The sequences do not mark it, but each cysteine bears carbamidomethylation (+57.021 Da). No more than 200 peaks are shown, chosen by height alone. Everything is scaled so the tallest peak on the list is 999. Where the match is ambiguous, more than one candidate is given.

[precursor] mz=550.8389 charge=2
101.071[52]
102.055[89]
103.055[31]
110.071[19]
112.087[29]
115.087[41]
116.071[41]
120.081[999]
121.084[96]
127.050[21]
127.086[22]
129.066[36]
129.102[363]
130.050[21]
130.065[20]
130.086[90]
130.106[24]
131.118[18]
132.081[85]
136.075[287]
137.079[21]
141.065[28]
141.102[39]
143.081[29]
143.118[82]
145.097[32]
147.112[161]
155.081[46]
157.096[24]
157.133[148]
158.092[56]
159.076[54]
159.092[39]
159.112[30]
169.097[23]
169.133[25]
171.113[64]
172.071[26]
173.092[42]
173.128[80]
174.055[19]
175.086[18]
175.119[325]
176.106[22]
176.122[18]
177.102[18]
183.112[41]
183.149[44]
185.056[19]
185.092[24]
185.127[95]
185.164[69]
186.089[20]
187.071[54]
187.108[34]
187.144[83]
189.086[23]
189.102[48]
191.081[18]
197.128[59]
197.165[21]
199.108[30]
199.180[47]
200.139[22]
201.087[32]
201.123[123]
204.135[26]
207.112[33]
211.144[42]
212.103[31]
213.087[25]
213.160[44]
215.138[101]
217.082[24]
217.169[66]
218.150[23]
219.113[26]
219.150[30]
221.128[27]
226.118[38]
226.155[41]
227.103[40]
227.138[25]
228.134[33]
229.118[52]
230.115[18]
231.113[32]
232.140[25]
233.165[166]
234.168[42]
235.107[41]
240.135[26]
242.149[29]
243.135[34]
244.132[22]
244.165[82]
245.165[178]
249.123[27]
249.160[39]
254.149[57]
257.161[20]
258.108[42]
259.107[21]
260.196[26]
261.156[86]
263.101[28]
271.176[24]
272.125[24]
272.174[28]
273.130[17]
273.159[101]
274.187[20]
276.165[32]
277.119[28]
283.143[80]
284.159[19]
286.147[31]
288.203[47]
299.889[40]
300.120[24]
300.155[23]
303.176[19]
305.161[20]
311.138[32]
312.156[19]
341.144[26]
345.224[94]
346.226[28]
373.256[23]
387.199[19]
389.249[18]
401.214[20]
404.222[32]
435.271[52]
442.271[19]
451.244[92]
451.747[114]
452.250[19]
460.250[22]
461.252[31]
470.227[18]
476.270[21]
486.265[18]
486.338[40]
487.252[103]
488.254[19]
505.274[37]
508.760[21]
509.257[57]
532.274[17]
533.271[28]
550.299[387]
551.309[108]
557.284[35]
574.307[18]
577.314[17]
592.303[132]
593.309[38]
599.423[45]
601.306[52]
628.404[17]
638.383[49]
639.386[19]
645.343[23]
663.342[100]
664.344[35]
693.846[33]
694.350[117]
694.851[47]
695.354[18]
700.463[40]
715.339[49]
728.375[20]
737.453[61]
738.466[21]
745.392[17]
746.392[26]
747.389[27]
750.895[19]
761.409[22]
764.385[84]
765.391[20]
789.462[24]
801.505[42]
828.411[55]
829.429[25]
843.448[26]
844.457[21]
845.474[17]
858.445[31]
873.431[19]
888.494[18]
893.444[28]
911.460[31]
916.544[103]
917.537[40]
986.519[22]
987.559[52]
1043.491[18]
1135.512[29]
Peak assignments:
175.119	y1
274.187	y2
373.256	y3
486.338	y4
599.423	y5
700.463	y6
916.544	y8
185.127	b2
300.155	b3
158.092	y1-NH3
257.161	y2-NH3
157.133	a2
112.087	imm(R-NH3)
176.122	y1 isotope
ID: LADTTLLVVR, probability 90%
Modifications: none; Molecular formula: C49H89N13O15; Calculated mass: 1099.6601 Da; Precursor mass error: +2.8 ppm; Matched intensity: 9%; Cleavages seen: 8 of 9; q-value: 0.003; Observed mass: 1099.663 Da; Order not shown by the fragments: L1-A2

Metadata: Enzyme: trypsin. Acquisition instrument: Q Exactive HF.